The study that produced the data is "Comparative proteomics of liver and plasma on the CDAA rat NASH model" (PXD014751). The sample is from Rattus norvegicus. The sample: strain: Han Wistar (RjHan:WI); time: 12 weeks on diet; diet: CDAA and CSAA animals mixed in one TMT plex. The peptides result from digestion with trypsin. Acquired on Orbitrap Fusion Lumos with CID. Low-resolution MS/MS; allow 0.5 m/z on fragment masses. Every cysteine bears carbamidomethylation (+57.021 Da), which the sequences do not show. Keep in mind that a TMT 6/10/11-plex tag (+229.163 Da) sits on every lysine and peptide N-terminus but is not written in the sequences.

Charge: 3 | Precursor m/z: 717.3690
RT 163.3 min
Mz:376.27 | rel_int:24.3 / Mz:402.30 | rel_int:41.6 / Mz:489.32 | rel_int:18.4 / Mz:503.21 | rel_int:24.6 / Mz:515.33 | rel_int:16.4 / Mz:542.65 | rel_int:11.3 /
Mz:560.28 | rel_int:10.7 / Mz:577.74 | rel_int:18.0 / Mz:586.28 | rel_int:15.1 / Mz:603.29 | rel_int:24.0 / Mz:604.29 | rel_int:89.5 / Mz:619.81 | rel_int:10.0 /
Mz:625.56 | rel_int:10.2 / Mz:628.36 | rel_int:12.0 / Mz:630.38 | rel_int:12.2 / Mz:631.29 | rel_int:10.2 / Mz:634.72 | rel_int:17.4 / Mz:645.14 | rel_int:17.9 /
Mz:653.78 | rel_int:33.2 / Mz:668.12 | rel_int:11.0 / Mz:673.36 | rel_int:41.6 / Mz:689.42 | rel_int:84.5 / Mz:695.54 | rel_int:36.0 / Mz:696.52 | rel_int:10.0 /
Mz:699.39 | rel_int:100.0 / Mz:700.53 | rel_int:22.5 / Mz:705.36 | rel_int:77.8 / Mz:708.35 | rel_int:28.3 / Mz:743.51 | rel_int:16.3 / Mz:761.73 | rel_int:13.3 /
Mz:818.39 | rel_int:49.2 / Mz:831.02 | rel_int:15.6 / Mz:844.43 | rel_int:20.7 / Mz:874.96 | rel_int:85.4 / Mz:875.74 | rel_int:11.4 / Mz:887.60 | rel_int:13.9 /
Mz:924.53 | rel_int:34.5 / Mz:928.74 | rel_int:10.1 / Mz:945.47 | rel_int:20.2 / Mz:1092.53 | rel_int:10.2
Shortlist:
- CQIDSGSDLTTDLIVQR (confidence 90%)
Mods: only the fixed ones | Calculated monoisotopic mass: 2149.0888 Da | Error: -1.7 ppm | Matched intensity: 37% | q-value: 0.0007 | Protein: Ethanolamine-phosphate cytidylyltransferase (Pcyt2, O88637) | Neutral mass: 2149.085 Da | Specificity: one end was not made by the enzyme
Peak annotations:
Mz:376.27 | rel_int:24.3 | annotation:n/a / Mz:402.30 | rel_int:41.6 | annotation:y(3) / Mz:489.32 | rel_int:18.4 | annotation:n/a / Mz:503.21 | rel_int:24.6 | annotation:n/a / Mz:515.33 | rel_int:16.4 | annotation:y(4) / Mz:542.65 | rel_int:11.3 | annotation:n/a /
Mz:560.28 | rel_int:10.7 | annotation:n/a / Mz:577.74 | rel_int:18.0 | annotation:n/a / Mz:586.28 | rel_int:15.1 | annotation:n/a / Mz:603.29 | rel_int:24.0 | annotation:b(9)++ or a(3) / Mz:604.29 | rel_int:89.5 | annotation:n/a / Mz:619.81 | rel_int:10.0 | annotation:n/a /
Mz:625.56 | rel_int:10.2 | annotation:n/a / Mz:628.36 | rel_int:12.0 | annotation:y(5) / Mz:630.38 | rel_int:12.2 | annotation:n/a / Mz:631.29 | rel_int:10.2 | annotation:n/a / Mz:634.72 | rel_int:17.4 | annotation:n/a / Mz:645.14 | rel_int:17.9 | annotation:n/a /
Mz:653.78 | rel_int:33.2 | annotation:b(10)++ / Mz:668.12 | rel_int:11.0 | annotation:n/a / Mz:673.36 | rel_int:41.6 | annotation:n/a / Mz:689.42 | rel_int:84.5 | annotation:n/a / Mz:695.54 | rel_int:36.0 | annotation:b(11)-H2O++ / Mz:696.52 | rel_int:10.0 | annotation:n/a /
Mz:699.39 | rel_int:100.0 | annotation:n/a / Mz:700.53 | rel_int:22.5 | annotation:n/a / Mz:705.36 | rel_int:77.8 | annotation:n/a / Mz:708.35 | rel_int:28.3 | annotation:n/a / Mz:743.51 | rel_int:16.3 | annotation:y(6) / Mz:761.73 | rel_int:13.3 | annotation:b(12)++ /
Mz:818.39 | rel_int:49.2 | annotation:b(13)++ / Mz:831.02 | rel_int:15.6 | annotation:n/a / Mz:844.43 | rel_int:20.7 | annotation:y(7) / Mz:874.96 | rel_int:85.4 | annotation:b(14)++ / Mz:875.74 | rel_int:11.4 | annotation:n/a / Mz:887.60 | rel_int:13.9 | annotation:n/a /
Mz:924.53 | rel_int:34.5 | annotation:b(15)++ / Mz:928.74 | rel_int:10.1 | annotation:n/a / Mz:945.47 | rel_int:20.2 | annotation:y(8) / Mz:1092.53 | rel_int:10.2 | annotation:b(8)